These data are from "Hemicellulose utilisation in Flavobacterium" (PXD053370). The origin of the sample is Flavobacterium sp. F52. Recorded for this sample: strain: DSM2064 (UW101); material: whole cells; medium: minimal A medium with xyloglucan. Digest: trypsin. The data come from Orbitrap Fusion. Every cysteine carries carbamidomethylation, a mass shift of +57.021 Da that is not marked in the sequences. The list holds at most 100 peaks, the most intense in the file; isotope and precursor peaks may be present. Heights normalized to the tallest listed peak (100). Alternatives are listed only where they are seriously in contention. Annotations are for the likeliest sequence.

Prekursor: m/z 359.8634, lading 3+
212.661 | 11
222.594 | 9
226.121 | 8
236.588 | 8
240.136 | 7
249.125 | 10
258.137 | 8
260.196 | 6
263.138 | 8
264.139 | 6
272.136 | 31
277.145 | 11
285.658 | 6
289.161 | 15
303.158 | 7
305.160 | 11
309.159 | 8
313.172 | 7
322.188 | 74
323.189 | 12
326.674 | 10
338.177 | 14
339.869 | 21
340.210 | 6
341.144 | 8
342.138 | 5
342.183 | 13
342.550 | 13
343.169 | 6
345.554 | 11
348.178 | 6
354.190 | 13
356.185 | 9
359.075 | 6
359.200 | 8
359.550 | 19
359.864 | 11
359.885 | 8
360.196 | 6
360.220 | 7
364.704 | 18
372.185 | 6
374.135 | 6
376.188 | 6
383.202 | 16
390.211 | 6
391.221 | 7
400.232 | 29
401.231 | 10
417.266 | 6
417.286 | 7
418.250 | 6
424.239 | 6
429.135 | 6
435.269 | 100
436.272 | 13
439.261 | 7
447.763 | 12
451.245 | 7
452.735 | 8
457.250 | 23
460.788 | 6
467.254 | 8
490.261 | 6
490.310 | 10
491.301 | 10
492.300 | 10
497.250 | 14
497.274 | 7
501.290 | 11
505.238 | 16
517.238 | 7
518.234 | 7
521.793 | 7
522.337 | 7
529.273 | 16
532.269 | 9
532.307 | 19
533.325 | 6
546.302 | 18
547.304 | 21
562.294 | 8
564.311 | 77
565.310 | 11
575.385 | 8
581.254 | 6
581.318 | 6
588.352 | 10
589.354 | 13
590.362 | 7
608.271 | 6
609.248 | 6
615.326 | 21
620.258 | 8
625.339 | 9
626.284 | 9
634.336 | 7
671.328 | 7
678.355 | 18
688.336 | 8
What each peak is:
m/z 249.125: b4-NH3++
m/z 272.136: b2
m/z 305.160: y2-NH3
m/z 322.188: y2
m/z 323.189: y2 iso1
m/z 354.190: parent-NH3+++
m/z 359.864: parent+++
m/z 360.196: parent+++ iso1
m/z 372.185: int. KNE
m/z 383.202: b3-NH3
m/z 400.232: b3
m/z 418.250: y3-NH3
m/z 435.269: y3
m/z 436.272: y3 iso1
m/z 452.735: y7-NH3++
m/z 497.250: b4-NH3
m/z 546.302: y4-H2O
m/z 564.311: y4
m/z 565.310: y4 iso1
m/z 626.284: b5-NH3
m/z 678.355: y5
Candidate: RDKNELFR
ID confidence: very strong
Mods: none; Matched intensity: 40%; Precursor neutral mass: 1076.568 Da